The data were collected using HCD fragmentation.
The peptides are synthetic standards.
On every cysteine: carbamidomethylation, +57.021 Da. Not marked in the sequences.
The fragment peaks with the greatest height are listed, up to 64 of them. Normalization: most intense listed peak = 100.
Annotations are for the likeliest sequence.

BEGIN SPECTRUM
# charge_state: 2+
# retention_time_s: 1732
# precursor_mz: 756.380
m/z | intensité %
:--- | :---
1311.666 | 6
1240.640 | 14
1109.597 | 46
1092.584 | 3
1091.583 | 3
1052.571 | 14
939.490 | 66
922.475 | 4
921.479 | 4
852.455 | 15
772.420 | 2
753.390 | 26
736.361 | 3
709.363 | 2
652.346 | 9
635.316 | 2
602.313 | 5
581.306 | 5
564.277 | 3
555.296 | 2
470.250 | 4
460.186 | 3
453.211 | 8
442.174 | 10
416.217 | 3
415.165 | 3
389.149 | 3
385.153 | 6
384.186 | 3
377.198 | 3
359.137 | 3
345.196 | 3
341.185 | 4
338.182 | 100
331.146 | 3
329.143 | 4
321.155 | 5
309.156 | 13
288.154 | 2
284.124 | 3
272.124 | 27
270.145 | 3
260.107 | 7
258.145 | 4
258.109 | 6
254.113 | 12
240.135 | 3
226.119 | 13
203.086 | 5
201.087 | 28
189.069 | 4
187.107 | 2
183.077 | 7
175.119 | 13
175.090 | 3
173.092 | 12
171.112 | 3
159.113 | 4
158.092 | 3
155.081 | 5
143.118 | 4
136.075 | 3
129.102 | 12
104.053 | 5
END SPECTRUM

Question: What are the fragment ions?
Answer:
  175.119 y1 +R
  338.182 y2 +Y
  453.211 y3 +D
  581.306 y4 +K
  652.346 y5 +A
  753.390 y6 +T
  852.455 y7 +V
  939.490 y8 +S
  470.250 y8^2
  1052.571 y9 +I
  1109.597 y10 +G
  555.296 y10^2
  1240.640 y11 +M
  1311.666 y12 +A
  201.087 b2 +EA
  272.124 b3 +A
  460.186 b5 +MG
  158.092 y1-NH3
  321.155 y2-NH3
  564.277 y4-NH3
  635.316 y5-NH3
  736.361 y6-NH3
  921.479 y8-H2O
  922.475 y8-NH3
  1091.583 y10-H2O
  1092.584 y10-NH3
  183.077 b2-H2O
  254.113 b3-H2O
  385.153 b4-H2O
  442.174 b5-H2O
  173.092 a2
  143.118 internal GI-CO
  159.113 internal SV-CO
  171.112 internal GI
  175.090 internal AM-CO
  187.107 internal SV
  189.069 internal MG
  203.086 internal AM
  240.135 internal GIS-H2O
  258.145 internal GIS
  260.107 internal AMG
  270.145 internal SVT-H2O
  288.154 internal SVT
  331.146 internal AAMG
  416.217 internal TAKD
  104.053 imm M
  136.075 imm Y

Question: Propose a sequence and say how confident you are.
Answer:
1. EAAMGISVTAKDYR (0.99)

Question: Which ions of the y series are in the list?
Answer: y1, y2, y3, y4, y5, y6, y7, y8, y9, y10, y11 and y12.